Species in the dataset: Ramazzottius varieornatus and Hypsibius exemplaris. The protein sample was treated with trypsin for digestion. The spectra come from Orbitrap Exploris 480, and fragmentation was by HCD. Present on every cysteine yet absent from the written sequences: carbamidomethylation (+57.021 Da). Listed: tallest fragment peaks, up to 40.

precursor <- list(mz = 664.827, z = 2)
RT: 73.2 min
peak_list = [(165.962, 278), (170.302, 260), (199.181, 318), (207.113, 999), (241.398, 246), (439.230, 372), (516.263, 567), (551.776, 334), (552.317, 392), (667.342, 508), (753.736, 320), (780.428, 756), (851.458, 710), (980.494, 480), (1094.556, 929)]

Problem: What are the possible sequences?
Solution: AYNEALDIYTR
ID confidence: 99%

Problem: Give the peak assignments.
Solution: 207.113 is a2+, 1094.556 is y9+, 780.428 is y6+, 851.458 is y7+, 667.342 is y5+, 980.494 is y8+, 552.317 is y4+, 439.230 is y3+

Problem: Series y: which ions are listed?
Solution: y3, y4, y5, y6, y7, y8 and y9.

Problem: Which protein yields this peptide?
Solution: Laminin subunit gamma-1 (BV898_04276, A0A1W0X2F1, Hypsibius exemplaris), residues 1272 to 1282.

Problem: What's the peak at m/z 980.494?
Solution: The peak at m/z 980.494 comes from y8+, that is, the last 8 residues (EALDIYTR), charge 1+.